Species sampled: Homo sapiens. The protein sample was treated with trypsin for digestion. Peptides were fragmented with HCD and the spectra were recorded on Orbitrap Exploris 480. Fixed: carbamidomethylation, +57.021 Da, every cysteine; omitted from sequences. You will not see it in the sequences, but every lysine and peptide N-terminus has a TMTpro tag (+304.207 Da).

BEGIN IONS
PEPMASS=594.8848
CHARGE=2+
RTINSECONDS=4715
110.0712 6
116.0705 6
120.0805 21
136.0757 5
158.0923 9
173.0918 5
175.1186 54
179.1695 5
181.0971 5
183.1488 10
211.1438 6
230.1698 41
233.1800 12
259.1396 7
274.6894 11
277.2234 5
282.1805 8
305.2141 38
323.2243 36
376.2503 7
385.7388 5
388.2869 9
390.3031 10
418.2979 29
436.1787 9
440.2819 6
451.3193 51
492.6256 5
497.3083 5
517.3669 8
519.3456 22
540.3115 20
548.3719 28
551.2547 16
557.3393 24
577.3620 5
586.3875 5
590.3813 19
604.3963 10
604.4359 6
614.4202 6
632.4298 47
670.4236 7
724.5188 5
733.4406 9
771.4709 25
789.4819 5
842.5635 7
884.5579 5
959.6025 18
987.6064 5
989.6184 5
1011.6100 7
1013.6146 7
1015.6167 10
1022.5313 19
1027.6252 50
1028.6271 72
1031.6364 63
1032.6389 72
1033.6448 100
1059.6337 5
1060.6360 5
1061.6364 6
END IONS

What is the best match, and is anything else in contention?
ITIPIATR (confidence 0.95)

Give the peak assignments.
y1 +R 175.1186, y5 557.3393, y6 +I 670.4236, y7 +T 771.4709, b1 +I 418.2979, b2 +T 519.3456, b3 +I 632.4298, b5 +PI 842.5635, y1-NH3 158.0923, y2-NH3 259.1396, y5-NH3 540.3115, b3-H2O 614.4202, a1 390.3031, a3 604.4359, internal PIA 282.1805, whole tag 305.2141

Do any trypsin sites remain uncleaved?
Missed cleavages: none.